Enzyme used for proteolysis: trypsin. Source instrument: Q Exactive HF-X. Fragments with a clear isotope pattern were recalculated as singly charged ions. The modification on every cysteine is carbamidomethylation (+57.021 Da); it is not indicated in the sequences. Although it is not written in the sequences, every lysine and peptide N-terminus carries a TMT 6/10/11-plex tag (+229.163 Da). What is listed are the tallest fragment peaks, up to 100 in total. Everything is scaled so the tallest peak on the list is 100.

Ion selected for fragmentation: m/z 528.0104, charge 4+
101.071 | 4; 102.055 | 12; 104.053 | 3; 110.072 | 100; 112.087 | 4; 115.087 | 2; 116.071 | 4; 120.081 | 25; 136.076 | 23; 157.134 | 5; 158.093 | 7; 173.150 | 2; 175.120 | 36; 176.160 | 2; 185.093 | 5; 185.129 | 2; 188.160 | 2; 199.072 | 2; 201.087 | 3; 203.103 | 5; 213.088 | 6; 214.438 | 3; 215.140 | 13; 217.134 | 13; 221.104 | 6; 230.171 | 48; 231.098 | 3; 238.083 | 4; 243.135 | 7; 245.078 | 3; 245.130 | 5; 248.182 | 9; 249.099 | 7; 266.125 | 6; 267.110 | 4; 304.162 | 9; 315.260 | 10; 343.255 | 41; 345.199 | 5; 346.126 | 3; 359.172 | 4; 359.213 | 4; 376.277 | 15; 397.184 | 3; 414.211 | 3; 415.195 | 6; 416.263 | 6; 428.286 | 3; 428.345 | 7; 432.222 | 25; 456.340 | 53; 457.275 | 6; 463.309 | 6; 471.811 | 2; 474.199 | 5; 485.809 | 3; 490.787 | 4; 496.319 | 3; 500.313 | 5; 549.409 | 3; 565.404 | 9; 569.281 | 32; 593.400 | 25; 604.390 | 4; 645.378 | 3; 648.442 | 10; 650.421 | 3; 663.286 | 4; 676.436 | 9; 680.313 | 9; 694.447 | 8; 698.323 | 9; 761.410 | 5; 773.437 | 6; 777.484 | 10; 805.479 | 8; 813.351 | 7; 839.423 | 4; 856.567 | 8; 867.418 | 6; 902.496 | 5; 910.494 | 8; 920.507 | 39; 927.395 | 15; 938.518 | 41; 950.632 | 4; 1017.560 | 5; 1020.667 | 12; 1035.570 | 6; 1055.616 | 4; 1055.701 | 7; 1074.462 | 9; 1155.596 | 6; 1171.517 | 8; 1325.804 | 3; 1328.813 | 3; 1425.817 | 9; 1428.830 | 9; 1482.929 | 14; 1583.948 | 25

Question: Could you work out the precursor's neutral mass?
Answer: Neutral mass: 2108.012 Da; formula: (m/z − 1.00728) × 4.

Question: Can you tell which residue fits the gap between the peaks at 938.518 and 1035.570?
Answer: The spacing of 97.052 matches proline (P), whose residue mass is 97.053.

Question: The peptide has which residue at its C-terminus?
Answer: The residue is arginine (R).

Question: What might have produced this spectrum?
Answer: LIHTEDPFNDEHQER - 99%

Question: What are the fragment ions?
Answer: immonium Q = 101.071; immonium E = 102.055; immonium H = 110.072; immonium R-NH3 = 112.087; immonium F = 120.081; y1-NH3 = 158.093; y1 = 175.120; internal DP-CO = 185.093; internal TE-CO = 203.103; internal DP = 213.088; internal PF-CO = 217.134; cleaved tag = 230.171; internal TE = 231.098; internal ED = 245.078; internal PF = 245.130; internal EH-H2O = 249.099; internal HQ = 266.125; internal EH = 267.110; y2 = 304.162; a1 = 315.260; b1 = 343.255; internal TED = 346.126; internal PFN = 359.172; y3-H2O = 414.211; y3-NH3 = 415.195; a2 = 428.345; y3 = 432.222; b2 = 456.340; internal DPFN = 474.199; a3 = 565.404; y4 = 569.281; b3 = 593.400; b4-H2O = 676.436; y5-H2O = 680.313; b4 = 694.447; y5 = 698.323; b5-H2O = 805.479; y6 = 813.351; b6-H2O = 920.507; y7 = 927.395; b6 = 938.518; b7-H2O = 1017.560; b7 = 1035.570; y8 = 1074.462; y9 = 1171.517

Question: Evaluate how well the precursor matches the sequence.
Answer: A theoretical m/z of 528.0104 puts the error at 0.0 ppm.

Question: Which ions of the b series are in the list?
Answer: b1, b2, b3, b4, b6 and b7.

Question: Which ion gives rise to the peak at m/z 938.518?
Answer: Peak m/z 938.518 -> b6: the first 6 residues (LIHTED), charge 1+.

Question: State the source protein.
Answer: Ubinuclein-2 (UBN2, Q6ZU65), residues 159 to 173.